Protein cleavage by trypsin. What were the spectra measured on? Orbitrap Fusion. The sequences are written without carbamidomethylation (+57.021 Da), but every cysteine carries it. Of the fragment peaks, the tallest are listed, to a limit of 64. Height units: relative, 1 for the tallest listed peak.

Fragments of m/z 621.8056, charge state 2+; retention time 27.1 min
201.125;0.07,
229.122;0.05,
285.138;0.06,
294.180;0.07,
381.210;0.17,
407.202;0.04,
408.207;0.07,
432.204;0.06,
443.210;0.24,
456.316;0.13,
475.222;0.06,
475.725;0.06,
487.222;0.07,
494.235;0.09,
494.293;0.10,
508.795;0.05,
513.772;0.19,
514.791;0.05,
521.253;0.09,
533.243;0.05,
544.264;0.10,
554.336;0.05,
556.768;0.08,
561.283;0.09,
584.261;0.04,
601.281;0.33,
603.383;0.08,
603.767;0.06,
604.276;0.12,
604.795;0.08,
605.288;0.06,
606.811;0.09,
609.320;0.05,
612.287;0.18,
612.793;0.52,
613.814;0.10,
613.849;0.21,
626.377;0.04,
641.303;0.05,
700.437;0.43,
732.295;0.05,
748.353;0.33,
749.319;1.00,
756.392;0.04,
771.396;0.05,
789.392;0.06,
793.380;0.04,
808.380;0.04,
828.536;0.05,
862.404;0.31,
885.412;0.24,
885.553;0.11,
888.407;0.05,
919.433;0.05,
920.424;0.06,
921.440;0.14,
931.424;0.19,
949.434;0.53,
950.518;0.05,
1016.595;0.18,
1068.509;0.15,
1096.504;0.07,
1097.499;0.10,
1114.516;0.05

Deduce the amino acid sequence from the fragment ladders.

The 2+ precursor at m/z 621.8056 corresponds to a neutral mass of 1241.597 Da.

Here is the y series, read from the C-terminus and starting from water plus a proton (19.018):
y2 294.180: +275.162 = maybe F + K; order not shown
y3 381.210: +87.030 = S
y4 494.293: +113.083 = L/I
y5 609.320: +115.027 = D
y6 756.392: +147.072 = F
Going from the last y ion to the whole peptide (MH+): 486.21 = an unassigned stretch

b ladder from the N-terminus, baseline proton = 1.007:
b ion 487.222: +486.215 = an unassigned stretch
b ion 749.319: +262.097 = maybe D + F, or M + M; order not shown
b ion 862.404: +113.085 = L/I
b ion 949.434: +87.030 = S
b ion 1096.504: +147.070 = F
Last b -> MH+ - H2O (whole peptide): 128.09 = K

Putting the steps together: [486.215]FDLSFK. This is not a full sequence. L = Leu or Ile.

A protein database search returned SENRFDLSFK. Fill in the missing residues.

486.215 = SENR (calculated 486.219)
Peptide mass: 1241.604 Da (calculated).

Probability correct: 0.99
Fragment matches: 294.180 (y2) | 381.210 (y3) | 494.293 (y4) | 609.320 (y5) | 756.392 (y6) | 513.772 (y8^2) | 487.222 (b4) | 749.319 (b6) | 862.404 (b7) | 949.434 (b8) | 475.222 (b8^2) | 1096.504 (b9) | 732.295 (b6-NH3) | 931.424 (b8-H2O) | 921.440 (a8) | 1068.509 (a9) | 612.793 (precursor-H2O^2) | 533.243 (int. NRFD) | 475.725 (b8^2 13C)